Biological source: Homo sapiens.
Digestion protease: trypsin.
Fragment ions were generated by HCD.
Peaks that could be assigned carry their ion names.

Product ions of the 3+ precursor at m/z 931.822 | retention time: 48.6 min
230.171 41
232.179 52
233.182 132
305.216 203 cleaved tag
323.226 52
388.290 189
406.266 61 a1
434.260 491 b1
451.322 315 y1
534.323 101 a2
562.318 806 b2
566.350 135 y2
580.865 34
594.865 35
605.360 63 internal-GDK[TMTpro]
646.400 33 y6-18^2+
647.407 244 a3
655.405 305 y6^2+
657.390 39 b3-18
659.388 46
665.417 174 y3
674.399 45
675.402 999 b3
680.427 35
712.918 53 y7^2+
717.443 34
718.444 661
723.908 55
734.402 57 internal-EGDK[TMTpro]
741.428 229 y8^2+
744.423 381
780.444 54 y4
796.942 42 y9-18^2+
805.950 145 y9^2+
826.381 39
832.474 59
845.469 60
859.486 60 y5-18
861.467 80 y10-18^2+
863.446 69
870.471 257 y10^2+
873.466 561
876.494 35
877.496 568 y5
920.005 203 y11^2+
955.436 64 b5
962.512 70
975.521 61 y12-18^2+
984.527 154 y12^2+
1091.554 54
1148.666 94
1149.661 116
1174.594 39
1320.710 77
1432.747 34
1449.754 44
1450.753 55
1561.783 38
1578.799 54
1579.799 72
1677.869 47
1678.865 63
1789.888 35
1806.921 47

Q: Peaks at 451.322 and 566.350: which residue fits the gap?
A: The difference is 115.028, which corresponds to aspartate (D), residue mass 115.027.

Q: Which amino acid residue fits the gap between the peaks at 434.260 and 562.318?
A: A residue mass of 128.059, that of glutamine (Q), matches the observed gap of 128.058.

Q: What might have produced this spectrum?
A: [TMTpro]-EQIC[Trioxidation]EVEEGDK[TMTpro]PDVDK[TMTpro]
Match confidence: fairly high
Close rivals: none

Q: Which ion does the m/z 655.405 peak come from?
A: m/z 655.405 = y6^2+; the last 6 residues (KPDVDK), charge 2+.

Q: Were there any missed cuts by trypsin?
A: Zero missed sites.